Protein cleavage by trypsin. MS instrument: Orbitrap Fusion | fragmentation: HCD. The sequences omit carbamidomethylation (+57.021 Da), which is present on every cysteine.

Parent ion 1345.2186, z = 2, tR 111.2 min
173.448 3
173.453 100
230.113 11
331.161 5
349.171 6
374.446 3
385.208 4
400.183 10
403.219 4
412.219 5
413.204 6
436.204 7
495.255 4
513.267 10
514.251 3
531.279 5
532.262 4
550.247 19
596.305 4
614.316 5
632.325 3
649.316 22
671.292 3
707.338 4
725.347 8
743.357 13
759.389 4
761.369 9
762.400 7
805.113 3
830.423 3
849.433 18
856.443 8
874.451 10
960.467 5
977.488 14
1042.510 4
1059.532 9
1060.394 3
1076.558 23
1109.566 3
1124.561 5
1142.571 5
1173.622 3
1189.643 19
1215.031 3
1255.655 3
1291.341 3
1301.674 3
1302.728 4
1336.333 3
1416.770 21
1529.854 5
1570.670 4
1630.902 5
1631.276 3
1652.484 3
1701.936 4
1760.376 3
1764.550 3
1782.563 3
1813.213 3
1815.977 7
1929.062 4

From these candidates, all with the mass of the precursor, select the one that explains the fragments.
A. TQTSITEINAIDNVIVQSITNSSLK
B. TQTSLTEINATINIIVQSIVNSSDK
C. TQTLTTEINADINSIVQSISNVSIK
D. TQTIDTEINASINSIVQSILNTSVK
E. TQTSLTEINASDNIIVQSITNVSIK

(B)
In terms of matched b and y ions, the counts are 11 for A, 23 for B, 3 for C, 2 for D and 11 for E.

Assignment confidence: very high
Peak annotations: 1076.558: y(10); 649.316: y(6); 1416.770: y(13); 550.247: y(5); 1189.643: y(11); 849.433: y(8); 977.488: y(9); 743.357: b(7)-18; 230.113: b(2); 513.267: b(5)-18; 874.451: b(8); 400.183: b(4)-18; 1059.532: b(10); 761.369: b(7); 856.443: b(8)-18; 436.204: y(4); 762.400: y(7); 1815.977: y(17); 349.171: y(3); 614.316: b(6)-18; 331.161: b(3); 960.467: y(9)-17; 1142.571: b(11)-18; 531.279: b(5); 1529.854: y(14); 1630.902: y(15); 1042.510: b(10)-17; 403.219: internal TSLT; 1929.062: y(18); 1302.728: y(12); 1701.936: y(16); 632.325: b(6); 1255.655: b(12)-18; 514.251: b(5)-17